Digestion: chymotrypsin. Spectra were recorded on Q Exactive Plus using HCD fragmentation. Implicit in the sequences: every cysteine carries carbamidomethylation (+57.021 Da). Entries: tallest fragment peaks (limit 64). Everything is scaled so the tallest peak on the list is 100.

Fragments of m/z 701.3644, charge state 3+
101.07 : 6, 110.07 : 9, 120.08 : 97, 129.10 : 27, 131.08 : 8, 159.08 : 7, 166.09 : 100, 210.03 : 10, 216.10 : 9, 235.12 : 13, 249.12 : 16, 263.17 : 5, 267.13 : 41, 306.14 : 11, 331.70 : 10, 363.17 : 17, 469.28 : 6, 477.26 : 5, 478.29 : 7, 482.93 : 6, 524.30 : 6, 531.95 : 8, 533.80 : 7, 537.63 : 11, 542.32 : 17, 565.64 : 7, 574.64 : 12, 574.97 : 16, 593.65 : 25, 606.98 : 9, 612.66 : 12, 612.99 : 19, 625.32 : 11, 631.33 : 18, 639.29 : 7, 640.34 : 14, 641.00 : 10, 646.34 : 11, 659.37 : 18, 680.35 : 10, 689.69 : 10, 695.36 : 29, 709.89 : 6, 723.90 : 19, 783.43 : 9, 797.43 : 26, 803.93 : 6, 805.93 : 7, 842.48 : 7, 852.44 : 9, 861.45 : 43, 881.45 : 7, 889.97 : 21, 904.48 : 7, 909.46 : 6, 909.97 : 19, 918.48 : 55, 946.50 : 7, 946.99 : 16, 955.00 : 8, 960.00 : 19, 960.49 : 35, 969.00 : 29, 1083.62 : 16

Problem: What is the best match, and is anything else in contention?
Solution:
1. ATKAREGKLQPHEFQGGTF [99%]

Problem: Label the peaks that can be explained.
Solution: 101.07 -> Q immonium, 110.07 -> H immonium, 120.08 -> F immonium, 131.08 -> internal GT-28, 159.08 -> internal GT, 166.09 -> y1, 216.10 -> internal GGT, 235.12 -> internal PH, 249.12 -> y2-18, 267.13 -> y2, 306.14 -> y3-18, 363.17 -> y4-18, 469.28 -> b9-18^2+, 478.29 -> b9^2+, 533.80 -> b10-17^2+, 542.32 -> b10^2+, 639.29 -> internal PHEFQ, 640.34 -> b6-17, 659.37 -> b12^2+, 695.36 -> precursor-18^3+, 723.90 -> b13^2+, 797.43 -> b14^2+, 842.48 -> b8, 852.44 -> b15-18^2+, 861.45 -> b15^2+, 881.45 -> b16-17^2+, 889.97 -> b16^2+, 909.46 -> b17-18^2+, 909.97 -> b17-17^2+, 918.48 -> b17^2+, 960.00 -> b18-18^2+, 960.49 -> b18-17^2+, 969.00 -> b18^2+, 1083.62 -> b10

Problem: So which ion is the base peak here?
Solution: m/z 166.09, ion y1, the last residue (F), charge 1+.

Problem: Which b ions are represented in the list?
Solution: b8, b9, b10, b12, b13, b14, b15, b16, b17 and b18.